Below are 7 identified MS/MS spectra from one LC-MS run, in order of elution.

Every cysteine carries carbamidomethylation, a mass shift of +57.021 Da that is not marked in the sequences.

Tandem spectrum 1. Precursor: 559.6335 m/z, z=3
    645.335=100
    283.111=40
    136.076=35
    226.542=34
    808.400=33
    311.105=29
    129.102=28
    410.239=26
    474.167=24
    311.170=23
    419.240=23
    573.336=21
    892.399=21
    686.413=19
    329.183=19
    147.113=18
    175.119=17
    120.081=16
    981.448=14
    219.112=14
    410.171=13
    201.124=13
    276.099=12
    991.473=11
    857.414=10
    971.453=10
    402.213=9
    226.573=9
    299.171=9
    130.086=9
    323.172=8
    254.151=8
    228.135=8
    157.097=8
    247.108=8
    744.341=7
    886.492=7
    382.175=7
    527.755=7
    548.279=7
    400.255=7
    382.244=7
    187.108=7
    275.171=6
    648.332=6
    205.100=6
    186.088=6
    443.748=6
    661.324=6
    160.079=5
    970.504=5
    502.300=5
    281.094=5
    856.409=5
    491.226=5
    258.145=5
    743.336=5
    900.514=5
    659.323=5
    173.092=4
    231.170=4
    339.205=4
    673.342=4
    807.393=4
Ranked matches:
1. KYGPTTEDVIANLQK 99%
Precursor error: +0.3 ppm; Backbone bonds with an ion: 8 of 14; Protein's organism: Fervidobacterium changbaicum
Matched peaks:
    645.335=100 = ?
    283.111=40 = ?
    136.076=35 = imm(Y)
    226.542=34 = ?
    808.400=33 = ?
    311.105=29 = ?
    129.102=28 = y1-H2O
    410.239=26 = ?
    474.167=24 = ?
    311.170=23 = ?
    419.240=23 = ?
    573.336=21 = y5
    892.399=21 = b8
    686.413=19 = y6
    329.183=19 = ?
    147.113=18 = y1
    175.119=17 = ?
    120.081=16 = ?
    981.448=14 = ?
    219.112=14 = ?
    410.171=13 = ?
    201.124=13 = ?
    276.099=12 = ?
    991.473=11 = b9
    857.414=10 = ?
    971.453=10 = ?
    402.213=9 = ?
    226.573=9 = ?
    299.171=9 = int. IAN
    130.086=9 = y1-NH3
    323.172=8 = ?
    254.151=8 = ?
    228.135=8 = ?
    157.097=8 = ?
    247.108=8 = ?
    744.341=7 = ?
    886.492=7 = ?
    382.175=7 = ?
    527.755=7 = ?
    548.279=7 = ?
    400.255=7 = ?
    382.244=7 = ?
    187.108=7 = ?
    275.171=6 = y2
    648.332=6 = b6
    205.100=6 = ?
    186.088=6 = ?
    443.748=6 = ?
    661.324=6 = ?
    160.079=5 = ?
    970.504=5 = ?
    502.300=5 = y4
    281.094=5 = ?
    856.409=5 = ?
    491.226=5 = ?
    258.145=5 = y2-NH3
    743.336=5 = ?
    900.514=5 = y8
    659.323=5 = ?
    173.092=4 = ?
    231.170=4 = ?
    339.205=4 = ?
    673.342=4 = ?
    807.393=4 = ?
Likely interfering peptide: M[Oxidation]YYPEPFR/2 at m/z 559.75, with 175.119 y1; 311.105 b2; 419.240 y3; 474.167 b3; 548.279 y4; 645.335 y5; 808.400 y6

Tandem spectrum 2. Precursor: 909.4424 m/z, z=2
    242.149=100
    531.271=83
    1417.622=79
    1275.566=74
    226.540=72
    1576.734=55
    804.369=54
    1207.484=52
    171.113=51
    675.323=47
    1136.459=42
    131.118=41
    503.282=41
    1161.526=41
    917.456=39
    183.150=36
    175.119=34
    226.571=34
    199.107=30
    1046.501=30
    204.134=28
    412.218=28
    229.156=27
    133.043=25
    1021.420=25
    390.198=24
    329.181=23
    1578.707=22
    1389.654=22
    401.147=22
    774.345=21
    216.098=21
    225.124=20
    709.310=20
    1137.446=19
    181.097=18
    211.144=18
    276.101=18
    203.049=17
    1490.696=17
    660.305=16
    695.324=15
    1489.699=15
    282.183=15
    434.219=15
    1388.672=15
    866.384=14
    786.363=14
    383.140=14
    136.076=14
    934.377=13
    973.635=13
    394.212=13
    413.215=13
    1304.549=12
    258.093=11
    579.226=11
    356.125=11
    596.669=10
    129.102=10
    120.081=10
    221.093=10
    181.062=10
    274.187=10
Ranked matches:
1. IQSTINDEIEGDLGEGK 99%
Precursor error: +0.7 ppm; Backbone bonds with an ion: 11 of 16; Protein's organism: Fervidobacterium changbaicum
Matched peaks:
    242.149=100 = b2
    531.271=83 = ?
    1417.622=79 = ?
    1275.566=74 = y12
    226.540=72 = ?
    1576.734=55 = y15
    804.369=54 = y8
    1207.484=52 = ?
    171.113=51 = ?
    675.323=47 = y7
    1136.459=42 = ?
    131.118=41 = ?
    503.282=41 = y5
    1161.526=41 = y11
    917.456=39 = y9
    183.150=36 = ?
    175.119=34 = ?
    226.571=34 = ?
    199.107=30 = ?
    1046.501=30 = y10
    204.134=28 = y2
    412.218=28 = b4-H2O
    229.156=27 = ?
    133.043=25 = ?
    1021.420=25 = ?
    390.198=24 = y4
    329.181=23 = b3
    1578.707=22 = ?
    1389.654=22 = ?
    401.147=22 = ?
    774.345=21 = ?
    216.098=21 = ?
    225.124=20 = b2-NH3
    709.310=20 = ?
    1137.446=19 = ?
    181.097=18 = ?
    211.144=18 = ?
    276.101=18 = ?
    203.049=17 = ?
    1490.696=17 = y14 iso1
    660.305=16 = ?
    695.324=15 = ?
    1489.699=15 = y14
    282.183=15 = ?
    434.219=15 = ?
    1388.672=15 = ?
    866.384=14 = ?
    786.363=14 = y8-H2O
    383.140=14 = ?
    136.076=14 = ?
    934.377=13 = ?
    973.635=13 = ?
    394.212=13 = ?
    413.215=13 = ?
    1304.549=12 = ?
    258.093=11 = ?
    579.226=11 = ?
    356.125=11 = ?
    596.669=10 = ?
    129.102=10 = y1-H2O
    120.081=10 = ?
    221.093=10 = ?
    181.062=10 = ?
    274.187=10 = ?

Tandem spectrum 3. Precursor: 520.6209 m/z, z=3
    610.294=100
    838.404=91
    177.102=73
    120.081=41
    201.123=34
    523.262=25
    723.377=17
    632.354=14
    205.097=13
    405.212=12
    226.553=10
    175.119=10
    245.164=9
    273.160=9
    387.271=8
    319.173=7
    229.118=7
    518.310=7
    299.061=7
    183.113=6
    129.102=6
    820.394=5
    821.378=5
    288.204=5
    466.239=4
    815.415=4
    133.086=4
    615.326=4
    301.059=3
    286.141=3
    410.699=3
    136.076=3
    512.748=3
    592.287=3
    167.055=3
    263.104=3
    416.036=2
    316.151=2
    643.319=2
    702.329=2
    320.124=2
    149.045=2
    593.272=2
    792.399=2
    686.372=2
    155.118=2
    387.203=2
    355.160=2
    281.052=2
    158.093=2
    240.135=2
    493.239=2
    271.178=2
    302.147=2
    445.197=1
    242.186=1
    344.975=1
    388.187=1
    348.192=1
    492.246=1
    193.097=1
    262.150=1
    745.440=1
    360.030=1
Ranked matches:
1. LKEISDELNMVIR 90%
Precursor error: +1.3 ppm; Backbone bonds with an ion: 8 of 12; Protein's organism: Fervidobacterium changbaicum
Matched peaks:
    610.294=100 = ?
    838.404=91 = ?
    177.102=73 = ?
    120.081=41 = ?
    201.123=34 = ?
    523.262=25 = ?
    723.377=17 = ?
    632.354=14 = y5
    205.097=13 = ?
    405.212=12 = ?
    226.553=10 = ?
    175.119=10 = y1
    245.164=9 = ?
    273.160=9 = ?
    387.271=8 = y3
    319.173=7 = ?
    229.118=7 = ?
    518.310=7 = y4
    299.061=7 = ?
    183.113=6 = ?
    129.102=6 = ?
    820.394=5 = ?
    821.378=5 = ?
    288.204=5 = y2
    466.239=4 = ?
    815.415=4 = b7
    133.086=4 = ?
    615.326=4 = y5-NH3
    301.059=3 = ?
    286.141=3 = ?
    410.699=3 = ?
    136.076=3 = ?
    512.748=3 = ?
    592.287=3 = ?
    167.055=3 = ?
    263.104=3 = ?
    416.036=2 = ?
    316.151=2 = ?
    643.319=2 = ?
    702.329=2 = ?
    320.124=2 = ?
    149.045=2 = ?
    593.272=2 = ?
    792.399=2 = ?
    686.372=2 = b6
    155.118=2 = ?
    387.203=2 = ?
    355.160=2 = ?
    281.052=2 = ?
    158.093=2 = y1-NH3
    240.135=2 = ?
    493.239=2 = ?
    271.178=2 = y2-NH3
    302.147=2 = ?
    445.197=1 = ?
    242.186=1 = b2
    344.975=1 = ?
    388.187=1 = ?
    348.192=1 = ?
    492.246=1 = ?
    193.097=1 = ?
    262.150=1 = ?
    745.440=1 = y6
    360.030=1 = ?

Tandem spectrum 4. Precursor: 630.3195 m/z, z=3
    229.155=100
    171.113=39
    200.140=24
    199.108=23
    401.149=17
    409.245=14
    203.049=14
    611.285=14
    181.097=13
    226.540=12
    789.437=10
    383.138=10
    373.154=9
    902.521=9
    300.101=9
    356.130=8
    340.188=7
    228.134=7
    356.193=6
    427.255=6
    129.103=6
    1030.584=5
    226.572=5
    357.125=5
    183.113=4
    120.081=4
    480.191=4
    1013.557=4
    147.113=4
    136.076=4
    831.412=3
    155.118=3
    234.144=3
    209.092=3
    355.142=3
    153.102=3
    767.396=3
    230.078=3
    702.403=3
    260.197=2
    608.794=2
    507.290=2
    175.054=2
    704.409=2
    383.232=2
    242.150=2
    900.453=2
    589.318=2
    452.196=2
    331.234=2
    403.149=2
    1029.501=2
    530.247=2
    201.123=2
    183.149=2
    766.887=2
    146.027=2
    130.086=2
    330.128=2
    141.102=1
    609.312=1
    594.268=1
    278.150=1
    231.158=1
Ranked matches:
1. NIEEYIARDGYFALSK 90%
Precursor error: -0.0 ppm; Backbone bonds with an ion: 5 of 15; Protein's organism: Fervidobacterium changbaicum
Matched peaks:
    229.155=100 = ?
    171.113=39 = ?
    200.140=24 = a2
    199.108=23 = ?
    401.149=17 = ?
    409.245=14 = ?
    203.049=14 = ?
    611.285=14 = ?
    181.097=13 = ?
    226.540=12 = ?
    789.437=10 = ?
    383.138=10 = ?
    373.154=9 = ?
    902.521=9 = ?
    300.101=9 = ?
    356.130=8 = ?
    340.188=7 = ?
    228.134=7 = b2
    356.193=6 = y6-NH3²⁺
    427.255=6 = ?
    129.103=6 = y1-H2O
    1030.584=5 = ?
    226.572=5 = ?
    357.125=5 = ?
    183.113=4 = ?
    120.081=4 = imm(F)
    480.191=4 = ?
    1013.557=4 = ?
    147.113=4 = y1
    136.076=4 = imm(Y)
    831.412=3 = y14²⁺
    155.118=3 = ?
    234.144=3 = y2
    209.092=3 = ?
    355.142=3 = ?
    153.102=3 = ?
    767.396=3 = y13²⁺ iso1
    230.078=3 = ?
    702.403=3 = ?
    260.197=2 = ?
    608.794=2 = ?
    507.290=2 = ?
    175.054=2 = ?
    704.409=2 = ?
    383.232=2 = ?
    242.150=2 = ?
    900.453=2 = y8
    589.318=2 = ?
    452.196=2 = ?
    331.234=2 = ?
    403.149=2 = ?
    1029.501=2 = ?
    530.247=2 = ?
    201.123=2 = y4-NH3²⁺
    183.149=2 = ?
    766.887=2 = y13²⁺
    146.027=2 = ?
    130.086=2 = y1-NH3
    330.128=2 = ?
    141.102=1 = ?
    609.312=1 = ?
    594.268=1 = ?
    278.150=1 = ?
    231.158=1 = ?

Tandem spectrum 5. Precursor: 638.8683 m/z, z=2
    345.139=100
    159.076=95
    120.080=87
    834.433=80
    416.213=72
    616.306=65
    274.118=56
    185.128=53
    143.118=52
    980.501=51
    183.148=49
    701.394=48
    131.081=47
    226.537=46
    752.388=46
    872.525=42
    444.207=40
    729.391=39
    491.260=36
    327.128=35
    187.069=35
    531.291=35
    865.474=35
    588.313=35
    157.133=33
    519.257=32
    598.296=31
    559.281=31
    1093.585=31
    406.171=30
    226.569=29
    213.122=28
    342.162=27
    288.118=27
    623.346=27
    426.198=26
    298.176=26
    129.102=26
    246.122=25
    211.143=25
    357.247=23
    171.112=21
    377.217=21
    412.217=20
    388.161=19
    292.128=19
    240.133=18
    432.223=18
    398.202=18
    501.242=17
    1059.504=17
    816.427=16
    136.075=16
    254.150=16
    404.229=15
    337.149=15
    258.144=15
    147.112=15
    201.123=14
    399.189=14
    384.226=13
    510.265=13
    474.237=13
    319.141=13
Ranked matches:
1. FSGIPGVYVPIK 90%
Precursor error: -0.5 ppm; Backbone bonds with an ion: 5 of 11; Protein's organism: Fervidobacterium changbaicum
Matched peaks:
    345.139=100 = ?
    159.076=95 = ?
    120.080=87 = imm(F)
    834.433=80 = ?
    416.213=72 = ?
    616.306=65 = ?
    274.118=56 = b3-H2O
    185.128=53 = ?
    143.118=52 = ?
    980.501=51 = ?
    183.148=49 = ?
    701.394=48 = ?
    131.081=47 = ?
    226.537=46 = ?
    752.388=46 = ?
    872.525=42 = y8
    444.207=40 = ?
    729.391=39 = ?
    491.260=36 = ?
    327.128=35 = ?
    187.069=35 = ?
    531.291=35 = a6
    865.474=35 = ?
    588.313=35 = ?
    157.133=33 = ?
    519.257=32 = ?
    598.296=31 = ?
    559.281=31 = b6
    1093.585=31 = ?
    406.171=30 = ?
    226.569=29 = ?
    213.122=28 = ?
    342.162=27 = ?
    288.118=27 = ?
    623.346=27 = ?
    426.198=26 = ?
    298.176=26 = ?
    129.102=26 = y1-H2O
    246.122=25 = ?
    211.143=25 = ?
    357.247=23 = y3
    171.112=21 = ?
    377.217=21 = ?
    412.217=20 = ?
    388.161=19 = ?
    292.128=19 = b3
    240.133=18 = ?
    432.223=18 = ?
    398.202=18 = ?
    501.242=17 = ?
    1059.504=17 = ?
    816.427=16 = ?
    136.075=16 = imm(Y)
    254.150=16 = ?
    404.229=15 = ?
    337.149=15 = ?
    258.144=15 = ?
    147.112=15 = y1
    201.123=14 = ?
    399.189=14 = ?
    384.226=13 = ?
    510.265=13 = ?
    474.237=13 = ?
    319.141=13 = ?
Likely interfering peptide: LALDLEIATYR/2 at m/z 639.36, with 185.128 b2; 510.265 y4; 623.346 y5; 752.388 y6; 865.474 y7; 980.501 y8; 1093.585 y9

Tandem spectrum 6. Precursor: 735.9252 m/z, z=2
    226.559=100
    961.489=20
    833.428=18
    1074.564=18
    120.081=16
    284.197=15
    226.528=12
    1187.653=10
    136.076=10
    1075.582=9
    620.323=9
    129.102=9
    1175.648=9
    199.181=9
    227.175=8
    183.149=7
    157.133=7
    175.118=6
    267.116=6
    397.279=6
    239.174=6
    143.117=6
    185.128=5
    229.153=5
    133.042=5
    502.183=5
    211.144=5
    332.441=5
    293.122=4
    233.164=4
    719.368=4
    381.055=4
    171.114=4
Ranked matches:
1. IGILLQNVSATWR 99%
Precursor error: +0.3 ppm; Backbone bonds with an ion: 7 of 12; Protein's organism: Fervidobacterium changbaicum
Matched peaks:
    226.559=100 = ?
    961.489=20 = y8
    833.428=18 = y7
    1074.564=18 = y9
    120.081=16 = ?
    284.197=15 = b3
    226.528=12 = ?
    1187.653=10 = y10
    136.076=10 = ?
    1075.582=9 = ?
    620.323=9 = y5
    129.102=9 = ?
    1175.648=9 = ?
    199.181=9 = ?
    227.175=8 = ?
    183.149=7 = ?
    157.133=7 = ?
    175.118=6 = y1
    267.116=6 = ?
    397.279=6 = b4
    239.174=6 = ?
    143.117=6 = a2
    185.128=5 = ?
    229.153=5 = ?
    133.042=5 = ?
    502.183=5 = ?
    211.144=5 = ?
    332.441=5 = ?
    293.122=4 = ?
    233.164=4 = ?
    719.368=4 = ?
    381.055=4 = ?
    171.114=4 = b2

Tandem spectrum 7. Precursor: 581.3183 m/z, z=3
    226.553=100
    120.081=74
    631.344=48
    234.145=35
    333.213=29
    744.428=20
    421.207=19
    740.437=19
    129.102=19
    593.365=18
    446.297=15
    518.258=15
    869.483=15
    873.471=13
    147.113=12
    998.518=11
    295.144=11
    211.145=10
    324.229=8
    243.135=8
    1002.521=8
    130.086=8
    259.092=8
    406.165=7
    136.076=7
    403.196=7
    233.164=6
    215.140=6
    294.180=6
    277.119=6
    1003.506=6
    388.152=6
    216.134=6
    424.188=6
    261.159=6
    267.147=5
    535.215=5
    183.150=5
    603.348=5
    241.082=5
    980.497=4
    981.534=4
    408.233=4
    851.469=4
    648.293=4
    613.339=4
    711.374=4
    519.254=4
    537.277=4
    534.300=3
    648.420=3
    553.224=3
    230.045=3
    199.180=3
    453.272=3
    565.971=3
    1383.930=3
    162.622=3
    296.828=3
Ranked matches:
1. KYEPLLEEFFIVSK 99%
Precursor error: -0.4 ppm; Backbone bonds with an ion: 11 of 13; Protein's organism: Fervidobacterium changbaicum
Matched peaks:
    226.553=100 = ?
    120.081=74 = imm(F)
    631.344=48 = b5
    234.145=35 = y2
    333.213=29 = y3
    744.428=20 = b6
    421.207=19 = b3
    740.437=19 = y6
    129.102=19 = y1-H2O
    593.365=18 = y5
    446.297=15 = y4
    518.258=15 = b4
    869.483=15 = y7
    873.471=13 = b7
    147.113=12 = y1
    998.518=11 = y8
    295.144=11 = int. FF
    211.145=10 = int. PL
    324.229=8 = int. PLL
    243.135=8 = int. LE
    1002.521=8 = b8
    130.086=8 = y1-NH3
    259.092=8 = int. EE
    406.165=7 = ?
    136.076=7 = imm(Y)
    403.196=7 = b3-H2O
    233.164=6 = int. FI-CO
    215.140=6 = y4-NH3²⁺
    294.180=6 = ?
    277.119=6 = int. EF
    1003.506=6 = ?
    388.152=6 = ?
    216.134=6 = y2-H2O
    424.188=6 = int. EFF
    261.159=6 = int. FI
    267.147=5 = int. FF-CO
    535.215=5 = ?
    183.150=5 = int. PL-CO
    603.348=5 = a5
    241.082=5 = int. EE-H2O
    980.497=4 = ?
    981.534=4 = ?
    408.233=4 = ?
    851.469=4 = y7-H2O
    648.293=4 = ?
    613.339=4 = b5-H2O
    711.374=4 = ?
    519.254=4 = ?
    537.277=4 = ?
    534.300=3 = ?
    648.420=3 = ?
    553.224=3 = ?
    230.045=3 = ?
    199.180=3 = ?
    453.272=3 = int. EPLL
    565.971=3 = ?
    1383.930=3 = ?
    162.622=3 = ?
    296.828=3 = ?

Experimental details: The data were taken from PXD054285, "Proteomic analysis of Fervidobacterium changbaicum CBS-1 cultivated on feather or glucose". The sample was taken from Fervidobacterium changbaicum. Bead-beating protein extraction, short SDS-PAGE migration, single band excision, cysteine alkylation, trypsin digestion; Exploris 480 data-dependent acquisition, label-free spectral counting. Sample details: strain: CBS-1; genome: CP026721. Digestion was done with trypsin. These spectra were measured on Orbitrap Exploris 480.